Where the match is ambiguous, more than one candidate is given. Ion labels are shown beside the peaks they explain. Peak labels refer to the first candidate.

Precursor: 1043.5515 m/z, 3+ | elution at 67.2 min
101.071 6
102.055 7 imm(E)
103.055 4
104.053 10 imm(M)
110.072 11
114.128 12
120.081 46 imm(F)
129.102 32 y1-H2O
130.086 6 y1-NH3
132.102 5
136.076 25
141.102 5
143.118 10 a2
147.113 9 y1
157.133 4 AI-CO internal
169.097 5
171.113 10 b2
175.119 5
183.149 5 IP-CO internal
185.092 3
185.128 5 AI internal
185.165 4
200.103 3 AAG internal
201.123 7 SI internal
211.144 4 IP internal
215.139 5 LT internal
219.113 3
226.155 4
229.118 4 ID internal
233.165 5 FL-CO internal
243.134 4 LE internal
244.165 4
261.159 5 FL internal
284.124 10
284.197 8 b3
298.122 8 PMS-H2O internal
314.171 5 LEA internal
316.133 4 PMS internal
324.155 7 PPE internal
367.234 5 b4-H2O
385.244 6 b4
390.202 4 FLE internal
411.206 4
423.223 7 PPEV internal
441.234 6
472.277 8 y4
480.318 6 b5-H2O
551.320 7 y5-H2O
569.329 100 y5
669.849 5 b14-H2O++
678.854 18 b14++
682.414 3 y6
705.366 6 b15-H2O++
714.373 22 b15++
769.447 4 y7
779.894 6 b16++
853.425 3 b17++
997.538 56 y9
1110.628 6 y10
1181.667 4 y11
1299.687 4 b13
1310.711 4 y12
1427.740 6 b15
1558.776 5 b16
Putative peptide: AVLTIDEKGTEAAGAMFLEAIPMSIPPEVK
Match confidence: 0.99
Modified residues: none; Calculated monoisotopic mass: 3127.6185 Da; Precursor error: +4.5 ppm; Explained intensity: 81%; Backbone bonds with an ion: 17 of 29; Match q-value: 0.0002; Taxon: Homo sapiens; Precursor neutral mass: 3127.633 Da; Residues whose order the peaks leave open: A1-V2, I5-A13, P22-M23, P27-V29

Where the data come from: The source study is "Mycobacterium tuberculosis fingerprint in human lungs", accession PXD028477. Species listed for the study: Homo sapiens and Mycobacterium tuberculosis H37Rv. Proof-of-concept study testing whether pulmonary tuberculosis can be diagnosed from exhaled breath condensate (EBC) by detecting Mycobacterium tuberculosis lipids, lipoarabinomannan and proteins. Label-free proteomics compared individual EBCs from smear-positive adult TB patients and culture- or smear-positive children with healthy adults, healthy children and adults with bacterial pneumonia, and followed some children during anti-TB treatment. The protease here was trypsin. These spectra were measured on Q Exactive HF-X.